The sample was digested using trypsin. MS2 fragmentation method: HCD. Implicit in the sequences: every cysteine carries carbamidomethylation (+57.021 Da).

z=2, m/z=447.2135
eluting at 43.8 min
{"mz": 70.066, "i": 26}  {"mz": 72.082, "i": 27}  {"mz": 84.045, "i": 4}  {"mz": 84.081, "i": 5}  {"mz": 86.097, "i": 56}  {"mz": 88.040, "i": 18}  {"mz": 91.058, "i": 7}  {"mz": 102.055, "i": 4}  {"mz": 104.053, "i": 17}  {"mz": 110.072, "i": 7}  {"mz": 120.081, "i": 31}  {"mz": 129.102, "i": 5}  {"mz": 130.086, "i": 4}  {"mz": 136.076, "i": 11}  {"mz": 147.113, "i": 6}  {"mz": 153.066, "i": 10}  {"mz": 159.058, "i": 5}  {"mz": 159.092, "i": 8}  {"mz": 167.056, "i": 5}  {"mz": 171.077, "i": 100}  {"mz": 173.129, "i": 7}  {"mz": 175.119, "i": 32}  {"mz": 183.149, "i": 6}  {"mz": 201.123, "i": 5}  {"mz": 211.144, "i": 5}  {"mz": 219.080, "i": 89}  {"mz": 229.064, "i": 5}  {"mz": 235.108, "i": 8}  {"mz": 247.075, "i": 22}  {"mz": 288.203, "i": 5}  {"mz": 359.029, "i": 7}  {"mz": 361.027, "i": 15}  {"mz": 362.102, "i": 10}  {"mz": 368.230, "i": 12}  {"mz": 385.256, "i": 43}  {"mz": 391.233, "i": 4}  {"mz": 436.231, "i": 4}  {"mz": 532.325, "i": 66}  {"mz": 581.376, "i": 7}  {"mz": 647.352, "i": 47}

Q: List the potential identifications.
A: DMDFPIR
Estimated confidence: 99%

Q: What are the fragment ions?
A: 175.12 [y1], 288.20 [y2], 385.26 [y3], 532.33 [y4], 647.35 [y5], 247.08 [b2], 362.10 [b3], 368.23 [y3-NH3], 229.06 [b2-H2O], 88.04 [a1], 219.08 [a2], 183.15 [int. PI-CO], 211.14 [int. PI], 70.07 [immonium P], 86.10 [immonium L/I], 104.05 [immonium M], 120.08 [immonium F]

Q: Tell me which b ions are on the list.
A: b2 and b3.

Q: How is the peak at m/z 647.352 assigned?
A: The peak at m/z 647.352 is the ion y5, which here means the last 5 residues (DFPIR), charge 1+.